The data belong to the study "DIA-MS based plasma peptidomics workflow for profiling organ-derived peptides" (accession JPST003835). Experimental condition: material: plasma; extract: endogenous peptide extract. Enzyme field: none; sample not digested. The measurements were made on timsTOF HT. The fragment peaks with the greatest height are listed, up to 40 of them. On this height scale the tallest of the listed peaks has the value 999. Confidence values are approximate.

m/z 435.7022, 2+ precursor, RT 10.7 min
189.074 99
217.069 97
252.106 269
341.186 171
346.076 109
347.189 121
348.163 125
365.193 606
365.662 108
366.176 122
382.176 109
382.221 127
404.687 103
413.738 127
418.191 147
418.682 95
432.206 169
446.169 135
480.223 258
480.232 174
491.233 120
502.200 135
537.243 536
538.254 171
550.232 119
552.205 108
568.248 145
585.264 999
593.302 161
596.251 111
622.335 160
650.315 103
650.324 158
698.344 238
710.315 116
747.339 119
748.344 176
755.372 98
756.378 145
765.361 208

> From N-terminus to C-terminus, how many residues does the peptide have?
Length: 8 residues.

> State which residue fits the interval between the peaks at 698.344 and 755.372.
The gap equals 57.028 and corresponds to glycine (G), which has a residue mass of 57.021.

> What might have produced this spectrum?
DGLNHLDS
Probability: 99%

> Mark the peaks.
int LNH	365.193
int HLD	366.176
b4-H2O+	382.176
int NHLD	480.223
b5+	537.243
y5+	585.264
a6+	622.335
b6+	650.324
y6+	698.344
b7-H2O+	747.339
y7+	755.372
b7+	765.361